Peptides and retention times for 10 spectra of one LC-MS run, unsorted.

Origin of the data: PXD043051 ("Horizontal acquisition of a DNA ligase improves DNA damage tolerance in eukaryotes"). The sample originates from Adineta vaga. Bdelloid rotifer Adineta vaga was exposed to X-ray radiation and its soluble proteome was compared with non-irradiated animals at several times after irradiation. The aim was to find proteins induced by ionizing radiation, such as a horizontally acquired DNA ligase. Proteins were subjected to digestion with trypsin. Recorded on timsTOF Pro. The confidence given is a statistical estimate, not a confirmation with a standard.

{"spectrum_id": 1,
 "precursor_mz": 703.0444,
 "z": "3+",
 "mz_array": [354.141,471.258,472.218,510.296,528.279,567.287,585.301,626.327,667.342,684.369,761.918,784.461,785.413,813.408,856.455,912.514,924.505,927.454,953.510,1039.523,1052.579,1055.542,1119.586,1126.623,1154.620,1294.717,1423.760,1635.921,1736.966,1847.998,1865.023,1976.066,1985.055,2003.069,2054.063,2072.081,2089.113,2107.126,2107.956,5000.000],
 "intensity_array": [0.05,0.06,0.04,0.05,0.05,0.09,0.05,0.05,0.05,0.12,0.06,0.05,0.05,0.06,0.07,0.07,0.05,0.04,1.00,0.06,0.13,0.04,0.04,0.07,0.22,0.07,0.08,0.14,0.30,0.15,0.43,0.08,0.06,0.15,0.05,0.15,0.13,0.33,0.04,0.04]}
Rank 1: NQQTLVENKVPAFQSIYK - firm
Annotated peaks: 953.510: y8 | 1865.023: y16 | 2107.126: precursor | 1736.966: y15 | 1154.620: b10 | 1847.998: y16-NH3 | 1635.921: y14 | 1052.579: y9 | 684.369: b6 | 567.287: b5-H2O | 1976.066: y17-NH3 | 1423.760: y12 | 1294.717: y11 | 1126.623: a10 | 856.455: y7 | 813.408: b7 | 761.918: y13^2+ | 471.258: int(QQTL) | 785.413: y6 | 528.279: b9^2+ | 585.301: b5 | 354.141: b3-NH3 | 667.342: b6-NH3 | 510.296: y4 | 924.505: y16-NH3^2+ | 472.218: b4 | 927.454: b8 | 1055.542: b9
RT: 53.5 min

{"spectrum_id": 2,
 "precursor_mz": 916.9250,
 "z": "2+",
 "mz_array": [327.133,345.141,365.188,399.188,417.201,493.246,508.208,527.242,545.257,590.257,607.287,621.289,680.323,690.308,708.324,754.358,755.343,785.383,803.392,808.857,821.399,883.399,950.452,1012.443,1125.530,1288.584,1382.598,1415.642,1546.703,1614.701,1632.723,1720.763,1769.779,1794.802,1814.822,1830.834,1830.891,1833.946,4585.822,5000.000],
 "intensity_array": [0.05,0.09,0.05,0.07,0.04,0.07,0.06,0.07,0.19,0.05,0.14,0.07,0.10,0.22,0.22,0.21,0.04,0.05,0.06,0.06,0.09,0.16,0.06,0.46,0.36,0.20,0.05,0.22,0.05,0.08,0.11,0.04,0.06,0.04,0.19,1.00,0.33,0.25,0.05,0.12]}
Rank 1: TVSEQYLEEFNQMSK - firm
Annotated peaks: 1012.443: y8 | 1125.530: y9 | 690.308: b6-H2O | 708.324: b6 | 754.358: y6 | 1288.584: y10 | 545.257: b5 | 883.399: y7 | 607.287: y5 | 1632.723: y13 | 680.323: a6 | 345.141: int(SEQ) | 821.399: b7 | 1614.701: y13-H2O | 527.242: b5-H2O | 399.188: b4-H2O | 493.246: y4 | 803.392: b7-H2O | 508.208: int(SEQY) | 950.452: b8 | 365.188: y3 | 590.257: y5-NH3 | 327.133: int(SEQ-H2O) | 417.201: b4
RT: 62.2 min

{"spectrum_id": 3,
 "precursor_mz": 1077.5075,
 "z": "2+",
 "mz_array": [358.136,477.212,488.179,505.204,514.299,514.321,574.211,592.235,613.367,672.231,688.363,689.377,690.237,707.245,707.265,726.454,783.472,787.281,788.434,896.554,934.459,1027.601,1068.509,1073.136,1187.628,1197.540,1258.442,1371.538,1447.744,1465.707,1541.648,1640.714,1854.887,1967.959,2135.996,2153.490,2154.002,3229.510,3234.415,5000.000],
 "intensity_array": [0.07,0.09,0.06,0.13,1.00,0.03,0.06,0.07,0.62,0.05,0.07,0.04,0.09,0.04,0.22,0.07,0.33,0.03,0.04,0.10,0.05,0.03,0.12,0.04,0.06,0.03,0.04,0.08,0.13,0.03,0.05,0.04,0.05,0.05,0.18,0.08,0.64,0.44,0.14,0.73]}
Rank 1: DANGFSDPYC(cam)MLGIVPEIR - firm
Annotated peaks: 514.299: y4 | 2154.002: precursor | 613.367: y5 | 783.472: y7 | 707.265: b7 | 1447.744: y12 | 505.204: b5 | 1068.509: precursor-H2O^2+ | 896.554: y8 | 477.212: a5 | 690.237: b7-NH3 | 1371.538: b12 | 592.235: b6 | 358.136: b4 | 726.454: y6 | 1187.628: y10 | 488.179: b5-NH3 | 1541.648: b14 | 1967.959: y17 | 1258.442: b11 | 1640.714: b15 | 787.281: b8-NH3 | 1027.601: y9
RT: 93.7 min

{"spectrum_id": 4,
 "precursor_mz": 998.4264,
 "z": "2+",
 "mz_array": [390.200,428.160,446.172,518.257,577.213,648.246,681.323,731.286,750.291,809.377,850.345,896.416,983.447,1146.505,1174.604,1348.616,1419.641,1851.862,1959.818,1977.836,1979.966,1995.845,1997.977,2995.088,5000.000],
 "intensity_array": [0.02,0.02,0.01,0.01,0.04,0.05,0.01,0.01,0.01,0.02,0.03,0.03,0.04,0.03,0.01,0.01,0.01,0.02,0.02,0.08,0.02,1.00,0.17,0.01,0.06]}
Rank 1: C(cam)PSTMATTYSSGAYQDQK - firm
Annotated peaks: 1995.845: precursor | 648.246: b6 | 983.447: y9 | 577.213: b5 | 896.416: y8 | 1146.505: y10 | 850.345: b8 | 390.200: y3 | 809.377: y7 | 428.160: b4-H2O | 446.172: b4 | 518.257: y4 | 731.286: b7-H2O | 681.323: y5 | 1419.641: y13 | 1348.616: y12
RT: 30.9 min

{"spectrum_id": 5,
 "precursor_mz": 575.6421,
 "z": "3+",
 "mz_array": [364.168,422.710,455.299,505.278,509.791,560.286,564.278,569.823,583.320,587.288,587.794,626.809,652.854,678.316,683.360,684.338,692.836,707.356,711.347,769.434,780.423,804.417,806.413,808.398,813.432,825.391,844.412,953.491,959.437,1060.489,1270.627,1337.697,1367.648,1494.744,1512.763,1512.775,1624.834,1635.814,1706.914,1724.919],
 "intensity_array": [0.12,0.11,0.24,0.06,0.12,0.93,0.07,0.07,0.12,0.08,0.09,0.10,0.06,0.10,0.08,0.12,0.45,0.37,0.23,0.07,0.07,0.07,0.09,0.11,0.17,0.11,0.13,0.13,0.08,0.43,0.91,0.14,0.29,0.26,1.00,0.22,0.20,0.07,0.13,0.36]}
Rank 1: VIKNPITDHFPVGC(cam)K - firm
Annotated peaks: 1512.763: y13 | 560.286: y5 | 1270.627: y11 | 692.836: y12^2+ | 1060.489: y9 | 707.356: y6 | 1724.919: precursor | 1367.648: y12-NH3 | 1494.744: y13-H2O | 455.299: b4 | 711.347: int(PITDHF) | 813.432: y14^2+ | 844.412: y7 | 583.320: b10^2+ | 364.168: y3 | 509.791: b9^2+ | 422.710: y7^2+ | 626.809: y11-H2O^2+ | 587.794: y10^2+ M+1 | 587.288: y10^2+ | 959.437: y8 | 804.417: y14-H2O^2+ | 564.278: int(PITDH)
RT: 43.2 min

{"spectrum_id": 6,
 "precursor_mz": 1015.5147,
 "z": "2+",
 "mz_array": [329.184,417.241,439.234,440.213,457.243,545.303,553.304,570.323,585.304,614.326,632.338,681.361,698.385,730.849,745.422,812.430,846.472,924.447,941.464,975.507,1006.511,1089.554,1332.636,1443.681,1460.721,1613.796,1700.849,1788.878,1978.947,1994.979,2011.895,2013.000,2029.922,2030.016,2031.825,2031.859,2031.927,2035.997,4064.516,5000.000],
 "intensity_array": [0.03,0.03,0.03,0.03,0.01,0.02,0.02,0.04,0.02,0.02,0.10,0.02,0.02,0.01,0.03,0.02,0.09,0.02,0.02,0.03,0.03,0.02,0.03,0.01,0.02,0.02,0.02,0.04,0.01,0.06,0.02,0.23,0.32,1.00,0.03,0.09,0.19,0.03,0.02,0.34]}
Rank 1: QISQLQNENETLSQELR - firm
Annotated peaks: 2030.016: precursor | 632.338: y5 | 846.472: y7 | 570.323: b5 | 1788.878: y15 | 1332.636: y11 | 745.422: y6 | 440.213: b4-NH3 | 329.184: b3 | 417.241: y3 | 975.507: y8 | 439.234: b4-H2O | 1006.511: precursor-H2O^2+ | 681.361: b6-NH3 | 941.464: b8 | 698.385: b6 | 545.303: y4 | 1613.796: b14 | 812.430: b7 | 1089.554: y9 | 553.304: b5-NH3 | 614.326: y5-H2O | 924.447: b8-NH3 | 1460.721: y12 | 730.849: y12^2+ | 457.243: b4 | 1443.681: y12-NH3
RT: 50.0 min

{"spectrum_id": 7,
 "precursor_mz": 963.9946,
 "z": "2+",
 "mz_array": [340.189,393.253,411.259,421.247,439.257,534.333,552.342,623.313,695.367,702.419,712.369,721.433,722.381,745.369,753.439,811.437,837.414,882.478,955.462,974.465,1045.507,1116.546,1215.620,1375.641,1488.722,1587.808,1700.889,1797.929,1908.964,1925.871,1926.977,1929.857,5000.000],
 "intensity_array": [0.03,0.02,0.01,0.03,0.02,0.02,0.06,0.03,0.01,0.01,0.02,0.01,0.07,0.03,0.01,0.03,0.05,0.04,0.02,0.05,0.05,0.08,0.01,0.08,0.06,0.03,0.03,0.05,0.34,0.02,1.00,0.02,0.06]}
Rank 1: EPLVLC(cam)VAAHDVGEYVR - firm
Annotated peaks: 1926.977: precursor | 1375.641: y12 | 1116.546: y10 | 722.381: y6 | 1488.722: y13 | 552.342: b5 | 974.465: y8 | 1797.929: y16 | 1045.507: y9 | 837.414: y7 | 882.478: b8 | 623.313: y5 | 421.247: b4-H2O | 811.437: b7 | 340.189: b3 | 1587.808: y14 | 1700.889: y15 | 534.333: b5-H2O | 439.257: b4 | 712.369: b6 | 955.462: precursor-NH3^2+ | 1215.620: y11 | 411.259: a4
RT: 73.7 min

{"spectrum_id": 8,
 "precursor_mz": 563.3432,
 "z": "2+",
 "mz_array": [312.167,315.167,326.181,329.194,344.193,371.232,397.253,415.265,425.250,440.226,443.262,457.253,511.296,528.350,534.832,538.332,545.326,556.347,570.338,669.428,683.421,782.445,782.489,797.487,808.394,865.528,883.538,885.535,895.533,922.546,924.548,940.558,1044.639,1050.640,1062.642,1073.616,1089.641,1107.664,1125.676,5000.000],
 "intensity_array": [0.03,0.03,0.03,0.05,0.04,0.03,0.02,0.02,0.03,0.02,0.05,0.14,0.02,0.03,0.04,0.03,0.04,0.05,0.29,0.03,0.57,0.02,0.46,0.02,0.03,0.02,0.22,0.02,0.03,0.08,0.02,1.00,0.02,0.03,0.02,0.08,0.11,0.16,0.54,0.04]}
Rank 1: GKGTVLLQGPR - firm
Annotated peaks: 940.558: y9 | 683.421: y6 | 1125.676: precursor | 782.489: y7 | 570.338: y5 | 883.538: y8 | 457.253: y4 | 922.546: y9-H2O | 443.262: b5 | 329.194: y3 | 556.347: b6 | 344.193: b4 | 534.832: y10^2+ | 425.250: b5-H2O | 528.350: a6 | 669.428: b7 | 538.332: b6-H2O | 1050.640: y10-H2O | 371.232: int(GTVL) | 312.167: y3-NH3 | 326.181: b4-H2O | 865.528: y8-H2O | 797.487: b8 | 415.265: a5 | 440.226: y4-NH3
RT: 16.3 min

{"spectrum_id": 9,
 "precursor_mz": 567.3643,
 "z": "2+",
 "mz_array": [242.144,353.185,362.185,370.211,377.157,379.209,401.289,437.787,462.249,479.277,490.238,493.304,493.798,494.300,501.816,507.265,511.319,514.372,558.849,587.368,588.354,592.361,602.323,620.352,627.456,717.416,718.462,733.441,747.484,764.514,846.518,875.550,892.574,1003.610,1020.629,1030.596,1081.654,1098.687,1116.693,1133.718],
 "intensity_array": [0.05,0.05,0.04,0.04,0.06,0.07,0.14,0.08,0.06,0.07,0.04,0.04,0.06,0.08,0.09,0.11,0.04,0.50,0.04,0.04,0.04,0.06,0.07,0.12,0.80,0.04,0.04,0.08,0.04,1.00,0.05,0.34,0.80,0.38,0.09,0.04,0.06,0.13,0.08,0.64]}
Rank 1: LQQHLILLR - firm
Annotated peaks: 764.514: y6 | 892.574: y7 | 627.456: y5 | 1133.718: precursor | 514.372: y4 | 1003.610: y8-NH3 | 875.550: y7-NH3 | 401.289: y3 | 620.352: b5 | 507.265: b4 | 1020.629: y8 | 733.441: b6 | 379.209: int(QHL) | 479.277: a4 | 592.361: a5 | 353.185: b3-NH3 | 846.518: b7 | 370.211: b3 | 747.484: y6-NH3 | 558.849: precursor-NH3^2+ | 490.238: b4-NH3
RT: 37.5 min

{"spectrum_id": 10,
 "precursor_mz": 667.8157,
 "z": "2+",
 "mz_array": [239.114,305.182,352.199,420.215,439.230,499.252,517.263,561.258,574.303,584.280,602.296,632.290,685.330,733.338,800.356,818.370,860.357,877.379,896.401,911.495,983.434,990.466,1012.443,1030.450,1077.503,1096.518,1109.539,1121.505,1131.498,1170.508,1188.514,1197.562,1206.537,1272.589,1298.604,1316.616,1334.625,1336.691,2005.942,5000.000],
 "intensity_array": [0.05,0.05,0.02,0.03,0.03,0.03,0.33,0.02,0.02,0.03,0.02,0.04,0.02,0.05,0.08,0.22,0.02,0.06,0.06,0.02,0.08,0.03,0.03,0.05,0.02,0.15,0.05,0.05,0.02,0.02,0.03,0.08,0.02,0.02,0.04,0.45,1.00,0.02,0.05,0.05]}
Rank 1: HTLSYTDPDTGK - firm
Annotated peaks: 1334.625: precursor | 517.263: y5 | 818.370: b7 | 1096.518: y10 | 1197.562: y11 | 983.434: y9 | 800.356: b7-H2O | 896.401: y8 | 305.182: y3 | 1030.450: b9 | 733.338: y7 | 239.114: b2 | 632.290: y6 | 499.252: y5-H2O | 584.280: b5-H2O | 439.230: b4 | 1188.514: b11 | 1012.443: b9-H2O | 685.330: b6-H2O | 1131.498: b10 | 574.303: a5 | 1170.508: b11-H2O | 602.296: b5 | 352.199: b3
RT: 16.5 min